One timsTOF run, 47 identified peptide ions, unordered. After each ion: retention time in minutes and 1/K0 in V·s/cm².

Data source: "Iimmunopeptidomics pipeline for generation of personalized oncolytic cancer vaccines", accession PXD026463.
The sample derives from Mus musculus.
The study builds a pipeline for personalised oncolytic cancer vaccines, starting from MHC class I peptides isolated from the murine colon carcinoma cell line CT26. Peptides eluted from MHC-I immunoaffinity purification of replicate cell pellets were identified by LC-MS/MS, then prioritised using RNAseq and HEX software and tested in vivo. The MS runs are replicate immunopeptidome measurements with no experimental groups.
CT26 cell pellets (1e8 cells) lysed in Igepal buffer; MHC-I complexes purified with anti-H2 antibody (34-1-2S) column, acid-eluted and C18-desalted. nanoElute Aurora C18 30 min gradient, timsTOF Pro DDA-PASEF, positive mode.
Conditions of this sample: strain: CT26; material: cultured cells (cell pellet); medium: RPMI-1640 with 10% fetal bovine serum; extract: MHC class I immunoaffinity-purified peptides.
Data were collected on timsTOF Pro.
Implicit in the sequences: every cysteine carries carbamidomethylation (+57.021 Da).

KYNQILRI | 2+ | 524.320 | 15.4 min | 0.896
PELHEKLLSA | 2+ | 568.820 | 16.7 min | 0.923
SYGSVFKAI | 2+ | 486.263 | 19.8 min | 0.817
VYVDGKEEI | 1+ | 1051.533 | 14.4 min | 1.067
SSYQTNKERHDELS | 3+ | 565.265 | 3.5 min | 0.825
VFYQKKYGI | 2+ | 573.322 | 13.5 min | 0.950
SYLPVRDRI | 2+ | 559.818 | 15.1 min | 0.930
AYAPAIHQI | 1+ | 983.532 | 15.8 min | 1.029
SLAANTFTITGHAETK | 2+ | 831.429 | 15.9 min | 1.163
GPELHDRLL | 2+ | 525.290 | 16.9 min | 0.899
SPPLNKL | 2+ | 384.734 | 17.0 min | 0.751
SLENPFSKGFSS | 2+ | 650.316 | 21.1 min | 0.966
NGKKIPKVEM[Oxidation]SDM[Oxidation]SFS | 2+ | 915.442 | 11.0 min | 1.151
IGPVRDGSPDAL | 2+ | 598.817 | 16.5 min | 0.898
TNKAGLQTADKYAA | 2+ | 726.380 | 10.8 min | 1.050
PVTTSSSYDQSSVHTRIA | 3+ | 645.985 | 13.9 min | 0.944
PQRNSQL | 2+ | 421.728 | 9.1 min | 0.804
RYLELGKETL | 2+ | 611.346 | 17.4 min | 0.951
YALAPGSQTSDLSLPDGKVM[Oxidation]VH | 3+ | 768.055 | 20.3 min | 1.044
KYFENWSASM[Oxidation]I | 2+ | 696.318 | 21.0 min | 0.999
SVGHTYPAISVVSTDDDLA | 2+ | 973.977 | 22.5 min | 1.183
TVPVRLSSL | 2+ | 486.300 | 19.4 min | 0.831
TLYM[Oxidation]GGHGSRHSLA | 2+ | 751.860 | 9.0 min | 1.071
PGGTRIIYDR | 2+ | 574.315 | 11.8 min | 0.938
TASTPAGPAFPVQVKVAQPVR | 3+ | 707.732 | 19.8 min | 0.983
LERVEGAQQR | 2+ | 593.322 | 12.1 min | 0.940
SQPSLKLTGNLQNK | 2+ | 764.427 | 14.0 min | 1.079
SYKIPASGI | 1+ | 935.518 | 16.3 min | 1.188
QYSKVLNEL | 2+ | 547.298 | 17.9 min | 0.885
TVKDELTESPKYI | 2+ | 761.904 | 17.2 min | 1.071
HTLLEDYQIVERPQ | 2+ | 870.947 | 20.5 min | 1.133
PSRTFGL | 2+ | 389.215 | 15.4 min | 0.777
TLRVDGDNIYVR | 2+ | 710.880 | 16.2 min | 1.036
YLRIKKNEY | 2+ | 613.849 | 10.5 min | 0.977
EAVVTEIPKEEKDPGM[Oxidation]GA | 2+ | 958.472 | 15.9 min | 1.178
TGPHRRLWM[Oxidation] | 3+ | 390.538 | 9.0 min | 0.728
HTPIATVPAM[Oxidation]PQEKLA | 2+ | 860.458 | 15.5 min | 1.119
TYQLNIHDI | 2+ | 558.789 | 20.7 min | 0.912
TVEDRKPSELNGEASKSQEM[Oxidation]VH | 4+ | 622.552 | 10.2 min | 0.925
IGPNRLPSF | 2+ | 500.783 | 19.7 min | 0.842
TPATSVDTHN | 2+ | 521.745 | 8.3 min | 0.851
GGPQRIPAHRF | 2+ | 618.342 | 9.7 min | 0.946
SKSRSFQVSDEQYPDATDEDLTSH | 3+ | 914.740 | 16.1 min | 1.004
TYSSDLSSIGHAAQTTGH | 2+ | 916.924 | 15.6 min | 1.174
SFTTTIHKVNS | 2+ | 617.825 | 11.4 min | 0.970
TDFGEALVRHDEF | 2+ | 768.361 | 20.5 min | 1.088
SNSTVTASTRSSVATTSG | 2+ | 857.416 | 10.8 min | 1.104